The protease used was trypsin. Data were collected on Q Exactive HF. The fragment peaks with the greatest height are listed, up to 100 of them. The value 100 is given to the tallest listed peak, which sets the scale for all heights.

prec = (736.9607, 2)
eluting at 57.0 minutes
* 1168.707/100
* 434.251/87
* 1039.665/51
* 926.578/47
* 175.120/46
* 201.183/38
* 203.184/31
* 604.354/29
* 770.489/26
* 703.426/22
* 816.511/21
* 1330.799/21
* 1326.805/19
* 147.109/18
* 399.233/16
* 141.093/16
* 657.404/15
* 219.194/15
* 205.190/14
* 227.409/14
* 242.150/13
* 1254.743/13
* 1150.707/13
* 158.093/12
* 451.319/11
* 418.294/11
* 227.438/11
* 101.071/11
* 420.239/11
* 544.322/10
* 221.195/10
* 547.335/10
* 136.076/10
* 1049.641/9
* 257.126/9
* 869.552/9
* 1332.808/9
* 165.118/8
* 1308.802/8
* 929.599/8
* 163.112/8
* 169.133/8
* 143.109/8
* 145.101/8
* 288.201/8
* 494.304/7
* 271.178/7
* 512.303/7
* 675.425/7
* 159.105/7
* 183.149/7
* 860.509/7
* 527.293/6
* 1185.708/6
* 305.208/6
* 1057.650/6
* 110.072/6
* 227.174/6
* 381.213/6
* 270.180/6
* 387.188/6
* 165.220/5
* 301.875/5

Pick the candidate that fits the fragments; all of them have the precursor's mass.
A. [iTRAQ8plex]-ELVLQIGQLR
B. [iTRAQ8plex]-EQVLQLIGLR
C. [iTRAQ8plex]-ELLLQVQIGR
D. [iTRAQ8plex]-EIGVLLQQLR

Candidate D, [iTRAQ8plex]-EIGVLLQQLR. Matched ions (b and y): 8 for A, 5 for B, 5 for C and 16 for D.

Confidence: 0.99
Fragment ions: 101.071 [immonium Q], 158.093 [y1-NH3], 175.120 [y1], 227.174 [internal LL], 242.150 [internal LQ], 257.126 [internal QQ], 270.180 [internal IGV], 271.178 [y2-NH3], 288.201 [y2], 399.233 [y3-NH3], 434.251 [b1], 527.293 [y4-NH3], 544.322 [y4], 547.335 [b2], 604.354 [b3], 657.404 [y5], 703.426 [b4], 770.489 [y6], 816.511 [b5], 869.552 [y7], 926.578 [y8], 929.599 [b6], 1039.665 [y9], 1057.650 [b7], 1168.707 [b8-NH3], 1185.708 [b8]